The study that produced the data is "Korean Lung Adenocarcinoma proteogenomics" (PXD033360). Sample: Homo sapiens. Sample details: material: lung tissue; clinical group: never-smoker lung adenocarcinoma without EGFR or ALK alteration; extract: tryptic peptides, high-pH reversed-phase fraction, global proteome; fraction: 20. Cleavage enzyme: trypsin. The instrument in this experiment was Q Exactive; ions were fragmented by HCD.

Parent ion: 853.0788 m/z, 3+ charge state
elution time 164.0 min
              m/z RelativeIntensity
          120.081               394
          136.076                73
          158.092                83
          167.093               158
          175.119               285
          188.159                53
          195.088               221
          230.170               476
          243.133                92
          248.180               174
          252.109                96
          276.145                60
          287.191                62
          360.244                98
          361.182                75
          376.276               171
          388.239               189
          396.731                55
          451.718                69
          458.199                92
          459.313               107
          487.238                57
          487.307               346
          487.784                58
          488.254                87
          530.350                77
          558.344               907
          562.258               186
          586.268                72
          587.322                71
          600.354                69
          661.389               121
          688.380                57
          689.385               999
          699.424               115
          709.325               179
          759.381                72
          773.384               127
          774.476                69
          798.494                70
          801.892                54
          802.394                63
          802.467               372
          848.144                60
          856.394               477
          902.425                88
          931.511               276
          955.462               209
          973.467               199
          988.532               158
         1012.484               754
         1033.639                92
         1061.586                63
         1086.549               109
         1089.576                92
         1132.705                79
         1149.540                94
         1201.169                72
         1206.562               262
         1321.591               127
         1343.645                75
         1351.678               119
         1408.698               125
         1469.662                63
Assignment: (tmt)-GTVAMLEGTFDGHGVFFSNGER (confidence 99%)
Modifications: a TMT 6/10/11-plex tag on the N-terminus
Molecular formula: C110[13C]4H170N29[15N]O35S
Mass error: -4.9 ppm
Explained intensity: 80%
Bonds covered: 19 of 21
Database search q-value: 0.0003
Protein's organism: Homo sapiens
Observed mass: 2556.215 Da
Stretches of unproven order: S18-N19, G20-E21
Fragment annotation:
- 689.39: b5
- 558.34: b4
- 1012.48: y9
- 856.39: y7
- 230.17: intact tag
- 120.08: immonium F
- 802.47: b6
- 487.31: b3
- 175.12: y1
- 931.51: b7
- 1206.56: y11
- 195.09: int. GH
- 955.46: y8
- 388.24: b2
- 562.26: y5
- 709.33: y6
- 167.09: int. GH-CO
- 988.53: b8
- 1321.59: y12
- 773.38: b13++
- 1408.70: b12
- 661.39: a5
- 1351.68: b11
- 459.31: a3
- 360.24: a2
- 252.11: int. GHG
- 1149.54: y10
- 243.13: int. LE
- 1089.58: b9
- 458.20: y4-NH3
- 158.09: y1-NH3
- 530.35: a4
- 361.18: y3
- 774.48: a6
- 1061.59: a9
- 802.39: b14++ isotope
- 287.19: b1
- 801.89: b14++